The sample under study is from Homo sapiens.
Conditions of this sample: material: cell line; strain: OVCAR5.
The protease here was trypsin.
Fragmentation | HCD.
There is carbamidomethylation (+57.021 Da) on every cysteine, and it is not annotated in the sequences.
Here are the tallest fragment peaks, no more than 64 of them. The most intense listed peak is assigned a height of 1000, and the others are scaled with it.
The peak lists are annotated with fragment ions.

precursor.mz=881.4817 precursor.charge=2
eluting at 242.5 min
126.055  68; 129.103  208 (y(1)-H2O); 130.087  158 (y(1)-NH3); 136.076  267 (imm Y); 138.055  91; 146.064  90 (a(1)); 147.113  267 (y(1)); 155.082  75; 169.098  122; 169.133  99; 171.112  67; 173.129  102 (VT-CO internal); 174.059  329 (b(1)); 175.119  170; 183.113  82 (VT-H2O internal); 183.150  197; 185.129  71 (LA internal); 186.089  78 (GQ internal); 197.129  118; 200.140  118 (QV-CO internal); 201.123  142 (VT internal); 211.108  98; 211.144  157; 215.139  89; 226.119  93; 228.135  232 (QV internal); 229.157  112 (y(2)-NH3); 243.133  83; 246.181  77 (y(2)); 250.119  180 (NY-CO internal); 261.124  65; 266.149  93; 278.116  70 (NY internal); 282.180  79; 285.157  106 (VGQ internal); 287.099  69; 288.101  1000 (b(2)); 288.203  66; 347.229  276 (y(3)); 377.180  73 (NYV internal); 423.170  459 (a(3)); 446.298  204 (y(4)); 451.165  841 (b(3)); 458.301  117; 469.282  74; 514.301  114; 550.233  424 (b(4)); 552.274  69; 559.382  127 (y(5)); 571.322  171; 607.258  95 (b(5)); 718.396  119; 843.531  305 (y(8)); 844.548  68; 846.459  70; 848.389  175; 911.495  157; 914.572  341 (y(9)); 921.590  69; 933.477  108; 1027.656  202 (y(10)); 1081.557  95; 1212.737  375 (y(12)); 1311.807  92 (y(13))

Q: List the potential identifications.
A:
* [Acetyl]-MNYVGQLAGQVIVTVK [confident, 99%]

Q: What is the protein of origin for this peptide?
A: Phosphatidate phosphatase LPIN2 (LPIN2, Q92539), residues 1 to 16.